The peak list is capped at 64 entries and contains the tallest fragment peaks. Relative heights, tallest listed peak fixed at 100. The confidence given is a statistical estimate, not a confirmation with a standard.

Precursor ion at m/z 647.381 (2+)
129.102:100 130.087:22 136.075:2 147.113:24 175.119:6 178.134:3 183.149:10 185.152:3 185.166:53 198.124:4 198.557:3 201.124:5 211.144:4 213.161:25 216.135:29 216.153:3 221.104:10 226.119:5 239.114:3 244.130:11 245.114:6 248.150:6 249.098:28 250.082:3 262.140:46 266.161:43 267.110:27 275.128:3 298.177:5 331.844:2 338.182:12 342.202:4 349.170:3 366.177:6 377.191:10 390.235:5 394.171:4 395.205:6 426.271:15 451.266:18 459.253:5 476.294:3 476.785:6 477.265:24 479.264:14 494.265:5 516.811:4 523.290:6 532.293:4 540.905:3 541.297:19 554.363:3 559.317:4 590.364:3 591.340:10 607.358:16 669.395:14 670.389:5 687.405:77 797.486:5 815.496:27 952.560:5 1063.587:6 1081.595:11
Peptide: IVEHKPISKDK [99%]
Modified residues: none; Calculated mass: 1292.7452 Da; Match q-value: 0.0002; From protein: Small ribosomal subunit protein uS17 (rpsQ, Q73PM3); Location: 68-78; Protein's organism: Treponema denticola; Observed mass: 1292.747 Da
Assigned peaks: 129.102 = y1-H2O, 687.405 = y6, 185.166 = a2, 262.140 = y2, 266.161 = internal HK, 216.135 = internal SK, 249.098 = internal EH-H2O, 267.110 = internal EH, 815.496 = y7, 213.161 = b2, 477.265 = y4, 147.113 = y1, 130.087 = y1-NH3, 541.297 = y9++, 451.266 = a4, 607.358 = b5, 426.271 = internal KPIS, 669.395 = y6-H2O, 479.264 = b4, 244.130 = y2-H2O, 1081.595 = y9, 183.149 = internal PI-CO, 377.191 = internal EHK-H2O, 245.114 = y2-NH3, 476.785 = y8++, 1063.587 = y9-H2O, 395.205 = internal EHK, 366.177 = internal VEH, 390.235 = y3, 797.486 = y7-H2O, 298.177 = internal PIS, 459.253 = y4-H2O, 952.560 = y8, 670.389 = y6-NH3, 201.124 = internal IS, 211.144 = internal PI, 532.293 = y9-H2O++, 342.202 = b3, 198.124 = internal SK-H2O, 516.811 = b9++, 239.114 = internal EH-CO

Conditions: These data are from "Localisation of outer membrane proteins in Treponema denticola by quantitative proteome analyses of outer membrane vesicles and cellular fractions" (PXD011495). Species: Treponema denticola ATCC 35405. Digestion enzyme: trypsin. The instrument in this experiment was Q Exactive.